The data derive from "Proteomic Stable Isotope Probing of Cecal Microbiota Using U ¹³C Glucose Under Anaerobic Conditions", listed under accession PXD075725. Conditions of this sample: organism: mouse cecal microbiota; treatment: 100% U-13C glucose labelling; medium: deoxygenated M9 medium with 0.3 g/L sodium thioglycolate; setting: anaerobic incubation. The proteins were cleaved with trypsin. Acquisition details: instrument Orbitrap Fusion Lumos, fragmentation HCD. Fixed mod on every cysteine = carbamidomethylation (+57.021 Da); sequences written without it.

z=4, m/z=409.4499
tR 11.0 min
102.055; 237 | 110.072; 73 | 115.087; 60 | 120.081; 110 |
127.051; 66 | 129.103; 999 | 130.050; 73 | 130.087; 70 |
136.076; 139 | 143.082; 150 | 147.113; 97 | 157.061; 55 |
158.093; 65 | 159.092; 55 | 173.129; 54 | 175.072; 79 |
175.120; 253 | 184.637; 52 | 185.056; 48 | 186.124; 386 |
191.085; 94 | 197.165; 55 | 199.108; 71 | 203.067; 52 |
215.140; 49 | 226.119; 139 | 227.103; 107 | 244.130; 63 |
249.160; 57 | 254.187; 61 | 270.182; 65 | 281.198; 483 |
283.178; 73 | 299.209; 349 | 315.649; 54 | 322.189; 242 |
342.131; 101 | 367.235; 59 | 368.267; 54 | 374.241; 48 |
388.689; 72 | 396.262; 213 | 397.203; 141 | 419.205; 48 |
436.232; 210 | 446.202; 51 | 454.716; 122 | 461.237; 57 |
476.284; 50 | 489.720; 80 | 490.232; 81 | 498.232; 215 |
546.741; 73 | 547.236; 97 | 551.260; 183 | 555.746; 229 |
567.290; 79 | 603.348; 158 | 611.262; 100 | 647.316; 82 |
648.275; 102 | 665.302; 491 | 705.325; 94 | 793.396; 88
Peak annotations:
- 102.06: Imm-E
- 120.08: Imm-F
- 158.09: y1-NH3
- 175.07: internal-DS-CO
- 175.12: y1
- 185.06: internal-DS-H2O
- 186.12: b2
- 199.11: internal-PE-CO
- 203.07: internal-DS
- 227.10: internal-PE
- 244.13: internal-DK
- 281.20: b3-H2O
- 299.21: b3
- 322.19: y2
- 342.13: internal-PED
- 368.27: a4
- 388.69: y6-NH3 2+
- 396.26: b4
- 397.20: y6 2+
- 419.21: y3-NH3
- 436.23: y3
- 446.20: y11 3+
- 454.72: y7 2+
- 489.72: y8-NH3 2+
- 498.23: y8 2+
- 546.74: y9-H2O 2+
- 547.24: y9-NH3 2+
- 551.26: y4
- 555.75: y9 2+
- 611.26: y10-H2O 2+
- 648.28: y5-NH3
- 665.30: y5
- 793.40: y6
Putative peptide: GKLPEDSDKNDNFR (0.99)
Calculated monoisotopic mass: 1633.7696 Da
Precursor error: +0.5 ppm
Share of listed intensity explained: 61%
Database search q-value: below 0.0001
Order not shown by the fragments: G1-K2